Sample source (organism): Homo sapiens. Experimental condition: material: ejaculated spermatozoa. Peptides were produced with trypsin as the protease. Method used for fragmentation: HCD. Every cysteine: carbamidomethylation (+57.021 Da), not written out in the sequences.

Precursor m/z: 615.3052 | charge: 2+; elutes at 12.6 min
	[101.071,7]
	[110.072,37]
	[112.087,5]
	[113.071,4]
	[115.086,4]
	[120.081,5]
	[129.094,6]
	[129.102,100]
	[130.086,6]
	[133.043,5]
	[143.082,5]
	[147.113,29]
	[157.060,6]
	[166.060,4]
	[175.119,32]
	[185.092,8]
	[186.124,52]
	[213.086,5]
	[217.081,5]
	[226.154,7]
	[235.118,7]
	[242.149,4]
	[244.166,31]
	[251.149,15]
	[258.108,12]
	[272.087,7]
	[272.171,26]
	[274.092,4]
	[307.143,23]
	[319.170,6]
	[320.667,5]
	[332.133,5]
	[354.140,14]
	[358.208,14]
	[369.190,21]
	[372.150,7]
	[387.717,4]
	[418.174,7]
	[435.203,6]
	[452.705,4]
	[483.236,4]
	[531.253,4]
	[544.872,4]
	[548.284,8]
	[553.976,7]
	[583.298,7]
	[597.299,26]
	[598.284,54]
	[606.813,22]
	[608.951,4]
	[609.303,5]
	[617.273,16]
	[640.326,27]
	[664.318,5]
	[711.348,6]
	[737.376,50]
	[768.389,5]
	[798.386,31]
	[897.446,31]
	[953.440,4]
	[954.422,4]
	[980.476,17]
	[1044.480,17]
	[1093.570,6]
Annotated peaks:
| m/z | ion |
|---|---|
| 147.11 | y1 |
| 307.14 | y2 |
| 435.20 | y3 |
| 548.28 | y4 |
| 711.35 | y5 |
| 798.39 | y6 |
| 897.45 | y7 |
| 1044.48 | y8 |
| 186.12 | b2 |
| 129.10 | y1-H2O |
| 130.09 | y1-NH3 |
| 418.17 | y3-NH3 |
| 531.25 | y4-NH3 |
| 664.32 | b6-H2O |
| 101.07 | immonium Q |
| 133.04 | immonium C(cam) |
ID: GKM[Oxidation]VSYIQCK [confident, 99%]
Precursor mass error: +1.2 ppm
Intensity explained: 37%
Bond coverage: 8 of 9
Measured neutral mass: 1228.596 Da